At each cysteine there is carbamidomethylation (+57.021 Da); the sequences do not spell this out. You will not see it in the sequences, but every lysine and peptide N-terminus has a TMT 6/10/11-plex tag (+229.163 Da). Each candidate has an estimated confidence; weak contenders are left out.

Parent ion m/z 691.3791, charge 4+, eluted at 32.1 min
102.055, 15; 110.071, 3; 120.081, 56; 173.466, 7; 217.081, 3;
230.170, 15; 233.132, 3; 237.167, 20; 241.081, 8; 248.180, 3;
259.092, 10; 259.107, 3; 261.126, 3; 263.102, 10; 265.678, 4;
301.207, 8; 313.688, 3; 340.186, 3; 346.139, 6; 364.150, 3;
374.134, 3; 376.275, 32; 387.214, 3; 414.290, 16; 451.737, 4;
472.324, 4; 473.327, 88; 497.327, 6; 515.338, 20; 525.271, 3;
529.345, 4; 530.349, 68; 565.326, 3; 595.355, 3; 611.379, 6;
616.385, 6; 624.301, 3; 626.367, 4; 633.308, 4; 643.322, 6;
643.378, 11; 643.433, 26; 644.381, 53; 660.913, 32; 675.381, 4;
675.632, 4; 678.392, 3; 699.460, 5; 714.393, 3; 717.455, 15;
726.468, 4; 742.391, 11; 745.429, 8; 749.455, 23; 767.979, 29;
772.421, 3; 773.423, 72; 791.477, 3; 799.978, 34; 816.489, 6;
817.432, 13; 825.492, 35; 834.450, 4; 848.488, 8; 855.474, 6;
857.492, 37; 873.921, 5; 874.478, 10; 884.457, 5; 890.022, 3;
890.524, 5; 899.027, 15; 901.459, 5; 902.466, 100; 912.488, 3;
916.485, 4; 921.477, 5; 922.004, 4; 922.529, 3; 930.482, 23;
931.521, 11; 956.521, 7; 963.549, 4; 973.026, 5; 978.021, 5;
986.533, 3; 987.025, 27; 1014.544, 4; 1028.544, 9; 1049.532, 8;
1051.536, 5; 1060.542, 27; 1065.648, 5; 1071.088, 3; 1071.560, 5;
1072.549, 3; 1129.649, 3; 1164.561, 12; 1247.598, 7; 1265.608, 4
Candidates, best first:
1) ALTEEEFDTLVRPELM[Oxidation]IGPK [0.99]
Modified residues: oxidation on M16 | Intensity explained: 81% | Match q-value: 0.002 | From protein: fumarate hydratase (CTHT_0012530, G0S168) | Organism: Chaetomium thermophilum | Order taken from the database: L10-V11, P13-E14
Fragment annotation: 376.275 = y1; 473.327 = y2; 237.167 = y2++; 530.349 = y3; 265.678 = y3++; 643.433 = y4; 1129.649 = y8; 565.326 = y8++; 643.378 = y9++; 749.455 = y11++; 799.978 = y12++; 857.492 = y13++; 301.207 = b1; 414.290 = b2; 515.338 = b3; 644.381 = b4; 773.423 = b5; 902.466 = b6; 1049.532 = b7; 1164.561 = b8; 1265.608 = b9; 817.432 = b12++; 930.482 = b14++; 987.025 = b15++; 1060.542 = b16++; 726.468 = y5-CH4SO; 1065.648 = y8-CH4SO; 611.379 = y9-CH4SO++; 717.455 = y11-CH4SO++; 767.979 = y12-CH4SO++; 825.492 = y13-CH4SO++; 848.488 = y13-H2O++; 986.533 = y15-H2O++; 497.327 = b3-H2O; 626.367 = b4-H2O; 884.457 = b6-H2O; 1247.598 = b9-H2O; 921.477 = b14-H2O++; 978.021 = b15-H2O++; 1051.536 = b16-H2O++; 616.385 = a4; 745.429 = a5; 675.381 = p-CH4SO++++; 217.081 = int DT; 233.132 = int LM[Oxidation]-CO; 241.081 = int EE-H2O; 259.092 = int EE; 261.126 = int LM[Oxidation]; 263.102 = int FD; 340.186 = int PEL; 346.139 = int FDT-H2O; 364.150 = int FDT; 102.055 = Imm-E; 120.081 = Imm-F; 230.170 = tag ion; 675.632 = p-CH4SO++++ iso1

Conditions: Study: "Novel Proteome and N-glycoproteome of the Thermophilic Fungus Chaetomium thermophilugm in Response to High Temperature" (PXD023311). The sample was taken from Thermochaetoides thermophila. Recorded for this sample: strain: CGMCC 3.17990; material: mycelium; medium: CCM medium; time: 3 days growth; temperature: 30, 50 and 55 °C mixed in one TMT set; fraction: 17. The proteins were cleaved with trypsin. Acquired on Q Exactive Plus with HCD.